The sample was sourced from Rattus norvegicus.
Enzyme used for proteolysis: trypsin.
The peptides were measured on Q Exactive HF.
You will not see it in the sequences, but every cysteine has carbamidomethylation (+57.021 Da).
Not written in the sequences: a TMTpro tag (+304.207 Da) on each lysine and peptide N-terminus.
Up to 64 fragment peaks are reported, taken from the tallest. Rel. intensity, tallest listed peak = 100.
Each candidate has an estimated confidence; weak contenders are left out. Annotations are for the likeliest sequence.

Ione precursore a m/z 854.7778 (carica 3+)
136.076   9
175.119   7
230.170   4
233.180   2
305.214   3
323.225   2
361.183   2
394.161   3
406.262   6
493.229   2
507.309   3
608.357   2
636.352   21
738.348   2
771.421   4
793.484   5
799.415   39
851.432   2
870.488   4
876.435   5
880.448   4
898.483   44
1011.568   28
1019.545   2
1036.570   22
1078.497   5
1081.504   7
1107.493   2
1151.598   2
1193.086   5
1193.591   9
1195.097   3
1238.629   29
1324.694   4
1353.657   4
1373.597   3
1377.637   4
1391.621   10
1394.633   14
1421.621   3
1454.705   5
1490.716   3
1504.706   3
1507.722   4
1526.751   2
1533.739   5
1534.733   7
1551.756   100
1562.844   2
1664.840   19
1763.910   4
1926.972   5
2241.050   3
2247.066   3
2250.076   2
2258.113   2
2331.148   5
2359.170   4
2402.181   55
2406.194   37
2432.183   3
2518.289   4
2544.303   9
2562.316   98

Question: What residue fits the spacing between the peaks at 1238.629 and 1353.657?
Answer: The step is 115.028; aspartate (D) has residue mass 115.027 and matches it.

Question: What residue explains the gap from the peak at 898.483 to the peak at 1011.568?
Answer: For a gap of 113.085, the match is leucine or isoleucine (L/I), with residue mass 113.084.

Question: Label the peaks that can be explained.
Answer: 175.119 [y1+], 361.183 [y3+], 793.484 [y4+], 1036.570 [y6+], 1151.598 [y7+], 1238.629 [y8+], 1353.657 [y9+], 1454.705 [y10+], 1551.756 [y11+], 1664.840 [y12+], 1763.910 [y13+], 1926.972 [y14+], 406.262 [b1+], 507.309 [b2+], 636.352 [b3+], 799.415 [b4+], 898.483 [b5+], 1011.568 [b6+], 1324.694 [b9+], 1526.751 [b11+], 1019.545 [y6-NH3+], 1533.739 [y11-H2O+], 1534.733 [y11-NH3+], 608.357 [a3+], 771.421 [a4+], 870.488 [a5+], 2562.316 [precursor+], 394.161 [internal TEY], 493.229 [internal TEYV], 136.076 [Y immonium], 305.214 [cleaved tag]

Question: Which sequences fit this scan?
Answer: {"TTEYVIPTDSDNEKGER": 0.99}

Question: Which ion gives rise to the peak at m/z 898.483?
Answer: The peak at m/z 898.483 is b5+: the first 5 residues (TTEYV), charge 1+.

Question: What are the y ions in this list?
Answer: y1, y3, y4, y6, y7, y8, y9, y10, y11, y12, y13 and y14.

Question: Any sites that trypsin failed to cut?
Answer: Yes; the enzyme missed 1, after K14.

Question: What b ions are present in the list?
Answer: b1, b2, b3, b4, b5, b6, b9 and b11.